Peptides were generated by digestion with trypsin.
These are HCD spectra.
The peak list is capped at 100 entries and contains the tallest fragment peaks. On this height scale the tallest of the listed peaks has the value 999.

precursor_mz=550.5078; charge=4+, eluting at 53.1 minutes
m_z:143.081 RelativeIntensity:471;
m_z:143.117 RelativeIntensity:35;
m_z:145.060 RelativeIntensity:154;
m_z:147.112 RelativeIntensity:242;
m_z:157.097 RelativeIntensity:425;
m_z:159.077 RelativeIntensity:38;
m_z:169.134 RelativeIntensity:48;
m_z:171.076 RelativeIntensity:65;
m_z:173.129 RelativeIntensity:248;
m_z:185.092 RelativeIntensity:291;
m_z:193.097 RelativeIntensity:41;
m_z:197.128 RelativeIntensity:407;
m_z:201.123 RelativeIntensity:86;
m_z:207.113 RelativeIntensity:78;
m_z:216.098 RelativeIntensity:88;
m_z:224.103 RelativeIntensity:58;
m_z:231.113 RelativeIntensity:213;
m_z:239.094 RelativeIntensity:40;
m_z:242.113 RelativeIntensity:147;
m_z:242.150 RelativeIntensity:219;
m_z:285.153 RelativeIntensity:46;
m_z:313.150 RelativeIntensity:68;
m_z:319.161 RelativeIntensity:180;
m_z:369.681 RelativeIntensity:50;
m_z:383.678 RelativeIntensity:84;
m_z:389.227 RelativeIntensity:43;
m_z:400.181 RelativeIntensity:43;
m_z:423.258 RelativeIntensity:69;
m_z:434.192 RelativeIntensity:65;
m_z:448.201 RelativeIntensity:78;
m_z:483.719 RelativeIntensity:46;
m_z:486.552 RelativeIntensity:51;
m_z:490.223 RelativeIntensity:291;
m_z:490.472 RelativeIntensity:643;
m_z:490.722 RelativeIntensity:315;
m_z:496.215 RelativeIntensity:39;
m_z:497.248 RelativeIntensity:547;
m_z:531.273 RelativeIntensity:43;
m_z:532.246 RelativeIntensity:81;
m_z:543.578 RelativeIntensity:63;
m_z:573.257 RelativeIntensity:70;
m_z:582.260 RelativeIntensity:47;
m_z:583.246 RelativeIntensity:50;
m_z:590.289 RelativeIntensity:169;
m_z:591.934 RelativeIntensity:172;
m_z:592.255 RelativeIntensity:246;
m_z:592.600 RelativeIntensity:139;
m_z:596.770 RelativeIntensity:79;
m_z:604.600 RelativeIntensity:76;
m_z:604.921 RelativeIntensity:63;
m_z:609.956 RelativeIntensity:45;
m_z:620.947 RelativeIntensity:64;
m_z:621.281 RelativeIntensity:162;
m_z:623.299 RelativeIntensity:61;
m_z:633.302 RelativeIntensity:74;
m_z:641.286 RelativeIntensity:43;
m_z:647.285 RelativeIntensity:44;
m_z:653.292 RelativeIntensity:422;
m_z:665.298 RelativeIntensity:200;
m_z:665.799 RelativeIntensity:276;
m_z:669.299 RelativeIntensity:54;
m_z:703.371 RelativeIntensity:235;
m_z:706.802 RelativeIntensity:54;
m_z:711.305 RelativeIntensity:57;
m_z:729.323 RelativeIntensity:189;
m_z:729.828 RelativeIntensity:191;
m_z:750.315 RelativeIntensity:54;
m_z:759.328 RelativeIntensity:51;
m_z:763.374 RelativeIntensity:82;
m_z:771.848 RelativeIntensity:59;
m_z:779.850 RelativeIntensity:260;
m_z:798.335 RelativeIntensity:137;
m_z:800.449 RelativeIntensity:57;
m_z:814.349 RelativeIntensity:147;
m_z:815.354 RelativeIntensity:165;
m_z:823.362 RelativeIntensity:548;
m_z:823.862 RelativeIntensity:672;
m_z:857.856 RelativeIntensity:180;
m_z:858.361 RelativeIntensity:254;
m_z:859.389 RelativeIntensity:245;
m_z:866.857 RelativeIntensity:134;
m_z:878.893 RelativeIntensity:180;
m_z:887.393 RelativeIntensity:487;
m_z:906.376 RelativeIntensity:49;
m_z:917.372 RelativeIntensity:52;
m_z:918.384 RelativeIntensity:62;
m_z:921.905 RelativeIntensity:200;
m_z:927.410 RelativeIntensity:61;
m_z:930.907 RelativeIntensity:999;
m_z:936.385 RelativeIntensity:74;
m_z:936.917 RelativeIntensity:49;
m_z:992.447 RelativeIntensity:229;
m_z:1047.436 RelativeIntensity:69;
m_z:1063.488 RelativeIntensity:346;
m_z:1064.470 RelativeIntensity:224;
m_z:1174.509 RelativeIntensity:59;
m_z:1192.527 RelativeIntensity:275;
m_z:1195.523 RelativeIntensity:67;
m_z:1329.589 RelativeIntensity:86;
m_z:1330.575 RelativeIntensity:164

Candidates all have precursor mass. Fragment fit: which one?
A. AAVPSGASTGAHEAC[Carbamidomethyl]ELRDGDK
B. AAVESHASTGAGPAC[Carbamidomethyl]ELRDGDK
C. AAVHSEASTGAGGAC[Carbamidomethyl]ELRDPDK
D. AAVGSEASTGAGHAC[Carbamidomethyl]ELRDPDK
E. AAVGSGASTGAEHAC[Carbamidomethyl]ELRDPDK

A

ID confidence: near certain, 99%
Interpreted peaks: 147.112 y(1) | 319.161 y(3) | 434.192 y(4) | 590.289 y(5) | 703.371 y(6) | 992.447 y(8) | 1063.488 y(9) | 532.246 y(9)^2 | 1192.527 y(10) | 596.770 y(10)^2 | 1329.589 y(11) | 665.298 y(11)^2 | 729.323 y(13)^2 | 486.552 y(13)^3 | 779.850 y(14)^2 | 823.362 y(15)^2 | 887.393 y(17)^2 | 591.934 y(17)^3 | 930.907 y(18)^2 | 620.947 y(18)^3 | 653.292 y(19)^3 | 490.223 y(19)^4 | 1064.470 y(21)^2 | 143.081 b(2) | 242.150 b(3) | 573.257 y(5)-17 | 1174.509 y(10)-18 | 814.349 y(15)-18^2 | 878.893 y(17)-17^2 | 921.905 y(18)-18^2 | 145.060 internal SG | 157.097 internal PS-28 | 159.077 internal AS | 169.134 internal VP-28 | 185.092 internal PS | 197.128 internal VP | 216.098 internal SGA | 224.103 internal PSG-18 | 242.113 internal PSG | 313.150 internal PSGA | 400.181 internal PSGAS | 490.472 y(19)^4 isotope | 490.722 y(19)^4 2nd isotope | 665.799 y(11)^2 isotope | 729.828 y(13)^2 isotope | 823.862 y(15)^2 isotope